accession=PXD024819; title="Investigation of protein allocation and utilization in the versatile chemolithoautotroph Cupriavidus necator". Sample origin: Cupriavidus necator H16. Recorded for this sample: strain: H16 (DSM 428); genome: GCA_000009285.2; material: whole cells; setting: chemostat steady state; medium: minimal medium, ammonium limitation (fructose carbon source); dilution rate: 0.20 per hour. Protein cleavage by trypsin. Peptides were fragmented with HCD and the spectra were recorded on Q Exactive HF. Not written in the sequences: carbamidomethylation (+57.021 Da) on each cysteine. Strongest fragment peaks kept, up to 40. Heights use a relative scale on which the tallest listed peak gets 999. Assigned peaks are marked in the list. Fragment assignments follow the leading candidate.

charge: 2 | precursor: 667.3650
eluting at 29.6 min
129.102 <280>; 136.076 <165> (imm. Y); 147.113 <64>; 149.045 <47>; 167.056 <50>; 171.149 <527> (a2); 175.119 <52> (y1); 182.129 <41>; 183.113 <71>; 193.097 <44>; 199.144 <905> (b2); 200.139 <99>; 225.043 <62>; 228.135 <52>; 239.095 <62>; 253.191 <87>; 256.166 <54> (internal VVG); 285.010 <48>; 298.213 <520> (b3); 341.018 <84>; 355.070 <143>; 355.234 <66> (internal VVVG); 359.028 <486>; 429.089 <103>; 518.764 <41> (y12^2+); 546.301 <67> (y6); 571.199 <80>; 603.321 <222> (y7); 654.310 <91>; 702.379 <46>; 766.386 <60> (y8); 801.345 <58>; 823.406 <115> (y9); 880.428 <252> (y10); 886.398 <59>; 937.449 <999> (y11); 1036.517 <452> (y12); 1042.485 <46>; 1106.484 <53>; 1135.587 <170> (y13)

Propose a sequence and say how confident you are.
VVVVGGGYGGATAAR (0.99)

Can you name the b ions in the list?
b2 and b3.

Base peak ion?
m/z 937.449 is y11: the last 11 residues (GGGYGGATAAR), charge 1+.

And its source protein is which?
Flavocytochrome C (hcaD, Q0K5T8), residues 31 to 45.